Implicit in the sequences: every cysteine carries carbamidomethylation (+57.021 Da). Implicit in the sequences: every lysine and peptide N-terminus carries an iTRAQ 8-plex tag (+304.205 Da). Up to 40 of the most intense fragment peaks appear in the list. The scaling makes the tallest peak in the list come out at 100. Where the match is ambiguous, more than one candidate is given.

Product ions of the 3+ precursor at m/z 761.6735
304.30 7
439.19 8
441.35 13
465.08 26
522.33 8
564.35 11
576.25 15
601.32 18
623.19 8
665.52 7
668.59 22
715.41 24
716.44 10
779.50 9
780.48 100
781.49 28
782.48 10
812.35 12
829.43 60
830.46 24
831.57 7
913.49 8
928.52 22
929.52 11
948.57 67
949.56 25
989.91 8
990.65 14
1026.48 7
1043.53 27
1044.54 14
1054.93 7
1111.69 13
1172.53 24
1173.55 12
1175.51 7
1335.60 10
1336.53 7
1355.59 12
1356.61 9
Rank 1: CVTDPAYEDVNNCHER
Reliability: 99%
Close rivals: none found
PTMs: only the fixed ones; Elemental formula: C86[13C]7H143N28[15N]O34S2; Monoisotopic mass: 2281.9999 Da; Explained intensity: 89%; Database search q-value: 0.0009; Protein: Pre-mRNA-splicing factor SYF1 (Xab2, Q99PK0); Position in protein: 86-101; Observed mass: 2281.999 Da; Order not shown by the fragments: C1-V2, P5-A6
Peak annotations: y2 (304.30); y3 (441.35); y4 (601.32); y5 (715.41); y6 (829.43); y7 (928.52); y7^2 (465.08); y8 (1043.53); y8^2 (522.33); y9 (1172.53); y10 (1335.60); y10^2 (668.59); b2 (564.35); b3 (665.52); b4 (780.48); b6 (948.57); b7 (1111.69); b9 (1355.59); b14^2 (990.65); b15^2 (1054.93); y6-NH3 (812.35); y8-NH3 (1026.48); y5 M+1 (716.44); b4 M+1 (781.49); y6 M+1 (830.46); y7 M+1 (929.52); b6 M+1 (949.56); y8 M+1 (1044.54); y9 M+1 (1173.55); y10 M+1 (1336.53); b9 M+1 (1356.61)

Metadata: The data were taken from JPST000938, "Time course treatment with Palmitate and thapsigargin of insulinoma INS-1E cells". The origin of the sample is Rattus rattus. The sample: material: INS-1E insulinoma cells; strain: INS-1E. Digestion protease: trypsin. The measurements used LTQ Orbitrap Velos as the mass spectrometer and CID for fragmentation. Fragments were measured at unit resolution, so match them within 0.5 m/z.